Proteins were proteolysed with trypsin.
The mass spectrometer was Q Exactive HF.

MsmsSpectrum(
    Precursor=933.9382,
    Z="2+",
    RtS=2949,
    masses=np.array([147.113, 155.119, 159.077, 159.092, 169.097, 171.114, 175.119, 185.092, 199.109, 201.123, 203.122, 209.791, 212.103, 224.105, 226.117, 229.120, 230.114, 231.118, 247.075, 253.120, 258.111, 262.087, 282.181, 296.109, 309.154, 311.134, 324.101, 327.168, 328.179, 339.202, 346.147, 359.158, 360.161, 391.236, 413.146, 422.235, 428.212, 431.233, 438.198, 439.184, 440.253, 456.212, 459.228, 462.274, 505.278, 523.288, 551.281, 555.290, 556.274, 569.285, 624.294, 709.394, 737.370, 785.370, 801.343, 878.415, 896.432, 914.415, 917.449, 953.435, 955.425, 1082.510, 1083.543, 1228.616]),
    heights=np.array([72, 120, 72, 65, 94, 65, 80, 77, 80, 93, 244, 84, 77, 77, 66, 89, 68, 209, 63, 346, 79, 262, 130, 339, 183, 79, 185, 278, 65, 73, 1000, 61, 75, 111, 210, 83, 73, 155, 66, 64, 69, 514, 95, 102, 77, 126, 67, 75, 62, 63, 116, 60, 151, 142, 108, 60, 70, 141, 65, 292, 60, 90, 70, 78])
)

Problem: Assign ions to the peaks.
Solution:
| m/z | ion |
|---|---|
| 346.147 | b3 |
| 253.120 | y2 |
| 953.435 | y9 |
| 203.122 | a2 |
| 413.146 | y3 |
| 231.118 | b2 |
| 431.233 | a4 |
| 914.415 | b8 |
| 282.181 | internal PAL |
| 624.294 | internal PTQEPA |
| 459.228 | b4 |
| 1082.510 | b10 |
| 339.202 | internal PALG |
| 896.432 | b8-H2O |
| 556.274 | b5 |

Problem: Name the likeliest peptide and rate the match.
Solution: VMDLPTQEPALGTTC[Carbamidomethyl]YA, probability 0.99

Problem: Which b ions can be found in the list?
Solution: b2, b3, b4, b5, b8 and b10.

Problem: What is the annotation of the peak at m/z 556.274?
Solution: The ion b5 gives the peak at m/z 556.274; it corresponds to the first 5 residues (VMDLP), charge 1+.

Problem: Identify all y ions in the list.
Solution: y2, y3 and y9.

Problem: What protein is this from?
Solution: Prostate-specific antigen (KLK3, P07288), residues 138 to 154.